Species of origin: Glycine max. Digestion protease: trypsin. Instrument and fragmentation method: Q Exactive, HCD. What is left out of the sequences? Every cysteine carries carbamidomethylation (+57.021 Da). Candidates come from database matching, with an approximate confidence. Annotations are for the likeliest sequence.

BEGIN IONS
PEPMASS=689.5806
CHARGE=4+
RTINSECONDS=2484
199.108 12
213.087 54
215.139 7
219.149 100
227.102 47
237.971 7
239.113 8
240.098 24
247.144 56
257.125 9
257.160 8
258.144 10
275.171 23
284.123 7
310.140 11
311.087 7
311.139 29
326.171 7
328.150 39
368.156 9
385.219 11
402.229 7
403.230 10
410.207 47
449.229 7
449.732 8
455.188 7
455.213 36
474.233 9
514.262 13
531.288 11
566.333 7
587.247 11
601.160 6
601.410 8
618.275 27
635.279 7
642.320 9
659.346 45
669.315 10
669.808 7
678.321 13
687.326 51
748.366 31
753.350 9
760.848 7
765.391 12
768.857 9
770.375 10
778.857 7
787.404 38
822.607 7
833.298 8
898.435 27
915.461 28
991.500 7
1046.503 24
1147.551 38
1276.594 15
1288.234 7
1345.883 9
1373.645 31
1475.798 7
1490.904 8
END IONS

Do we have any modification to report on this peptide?
The answer is no.

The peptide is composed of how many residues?
Peptide length = 23 residues.

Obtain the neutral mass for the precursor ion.
Subtract 1.00728 from the m/z and multiply the result by 4: 2754.293 Da.

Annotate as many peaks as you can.
275.171 -> y2 +QK, 403.230 -> y3 +Q, 531.288 -> y4 +Q, 659.346 -> y5 +Q, 787.404 -> y6 +Q, 915.461 -> y7 +Q, 1046.503 -> y8 +M, 1147.551 -> y9 +T, 1276.594 -> y10 +E, 1373.645 -> y11 +P, 687.326 -> y11²⁺, 768.857 -> y12²⁺ +Y, 247.144 -> b2 +VF, 410.207 -> b3 +Y, 765.391 -> b7, 257.160 -> y2-H2O, 258.144 -> y2-NH3, 385.219 -> y3-H2O, 514.262 -> y4-NH3, 642.320 -> y5-NH3, 770.375 -> y6-NH3, 898.435 -> y7-NH3, 678.321 -> y11-H2O²⁺, 748.366 -> b7-NH3, 219.149 -> a2, 199.108 -> int. PE-CO, 213.087 -> int. PD, 227.102 -> int. PE, 257.125 -> int. QQ, 310.140 -> int. PET-H2O, 311.139 -> int. FY, 326.171 -> int. PDI, 328.150 -> int. PET, 455.213 -> int. PDIE, 587.247 -> int. PETMQ, 618.275 -> int. PDIEY

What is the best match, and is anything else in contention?
VFYLAGNPDIEYPETMQQQQQQK
Confidence: 99%